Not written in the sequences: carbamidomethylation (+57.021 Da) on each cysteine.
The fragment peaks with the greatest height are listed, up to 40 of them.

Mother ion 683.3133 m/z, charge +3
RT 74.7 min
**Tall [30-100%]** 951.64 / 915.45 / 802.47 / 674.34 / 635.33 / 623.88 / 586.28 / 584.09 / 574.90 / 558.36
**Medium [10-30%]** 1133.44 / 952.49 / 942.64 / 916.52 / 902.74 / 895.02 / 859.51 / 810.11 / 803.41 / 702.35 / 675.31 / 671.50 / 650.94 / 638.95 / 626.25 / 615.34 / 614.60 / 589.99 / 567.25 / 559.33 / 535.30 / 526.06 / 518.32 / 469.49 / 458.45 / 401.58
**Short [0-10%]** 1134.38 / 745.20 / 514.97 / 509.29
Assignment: KET[+79.9663]S[+79.9663]PETSLIQDEVALK
Posterior probability: 40%
Runners-up: KETS[+79.9663]PET[+79.9663]SLIQDEVALK (confidence 30%); KETS[+79.9663]PETS[+79.9663]LIQDEVALK (confidence 15%)
Positional isomers that this scan does not fully resolve.
From protein: Microtubule-associated protein 2 (Map2, P20357) | Position in protein: 1158-1174 | Taxon: Mus musculus
Peak identities (first sequence): y8^2 at 458.45; y9^2 at 514.97; b9-H3PO4^2 at 518.32; y10^2 at 558.36; b9^2 at 567.25; b10-H3PO4^2 at 574.90; b10^2 at 623.88; b11-H3PO4^2 at 638.95; prec-H3PO4^3 at 650.94; y6 at 674.34; y6 13C at 675.31; b12^2 at 745.20; y7 at 802.47; y7 13C at 803.41; b13^2 at 810.11; b14^2 at 859.51; b15^2 at 895.02; b16-H3PO4^2 at 902.74; y8 at 915.45; y8 13C at 916.52; b16-H2O^2 at 942.64; b16^2 at 951.64; b9 at 1133.44; b9 13C at 1134.38

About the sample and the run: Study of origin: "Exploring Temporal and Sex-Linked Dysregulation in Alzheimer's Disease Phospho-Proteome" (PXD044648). The sample was obtained from Mus musculus. Global hippocampal phosphoproteome profiling of the 5XFAD familial Alzheimer's disease mouse model versus wild-type mice across three ages (three, six and nine months) with equal numbers of males and females. These runs belong to the nine-month time point. Recorded for this sample: material: hippocampus; time: 9 months of age; extract: TiO2-enriched phosphopeptides. Enzyme: trypsin. Note that the data were acquired on LTQ Orbitrap Elite with CID fragmentation. Fragment masses are of low resolution, good to about 0.5 m/z.